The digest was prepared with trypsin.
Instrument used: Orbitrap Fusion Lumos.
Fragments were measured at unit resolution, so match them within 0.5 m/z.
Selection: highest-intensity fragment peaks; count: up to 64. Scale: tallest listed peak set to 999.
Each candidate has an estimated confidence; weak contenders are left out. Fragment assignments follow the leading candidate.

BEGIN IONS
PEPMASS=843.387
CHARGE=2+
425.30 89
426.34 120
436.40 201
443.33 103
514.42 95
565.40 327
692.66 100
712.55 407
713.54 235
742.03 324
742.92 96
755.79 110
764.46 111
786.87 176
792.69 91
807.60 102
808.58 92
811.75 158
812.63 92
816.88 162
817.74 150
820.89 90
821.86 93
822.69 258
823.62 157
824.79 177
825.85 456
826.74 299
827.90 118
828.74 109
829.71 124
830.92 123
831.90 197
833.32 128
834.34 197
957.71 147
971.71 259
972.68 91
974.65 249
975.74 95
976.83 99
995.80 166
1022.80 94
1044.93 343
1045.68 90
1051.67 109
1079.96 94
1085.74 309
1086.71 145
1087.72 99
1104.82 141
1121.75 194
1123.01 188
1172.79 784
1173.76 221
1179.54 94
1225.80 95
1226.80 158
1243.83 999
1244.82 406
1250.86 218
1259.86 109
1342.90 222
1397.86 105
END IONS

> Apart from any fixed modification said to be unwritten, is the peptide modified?
The answer is no.

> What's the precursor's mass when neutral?
M = (m/z − 1.00728) × 2 = 1684.759 Da.

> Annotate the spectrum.
m/z 426.34: b5-NH3
m/z 436.40: y3
m/z 443.33: b5
m/z 514.42: b6
m/z 565.40: y4
m/z 712.55: y5
m/z 713.54: y5 isotope
m/z 957.71: b10-NH3
m/z 971.71: y7
m/z 972.68: y7 isotope
m/z 974.65: b10
m/z 975.74: b10 isotope
m/z 1085.74: y8
m/z 1086.71: y8 isotope
m/z 1121.75: b11
m/z 1172.79: y9
m/z 1173.76: y9 isotope
m/z 1225.80: y10-H2O
m/z 1226.80: y10-NH3
m/z 1243.83: y10
m/z 1244.82: y10 isotope
m/z 1250.86: b12
m/z 1342.90: y11
m/z 1397.86: b13

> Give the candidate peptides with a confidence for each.
SANAVASNMQFEFNR [confident, 99%]

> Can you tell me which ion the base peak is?
Assignment for m/z 1243.83: y10, i.e. the last 10 residues (ASNMQFEFNR), charge 1+.

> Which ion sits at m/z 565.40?
Assignment for m/z 565.40: y4, i.e. the last 4 residues (EFNR), charge 1+.

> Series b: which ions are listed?
b5, b6, b10, b11, b12 and b13.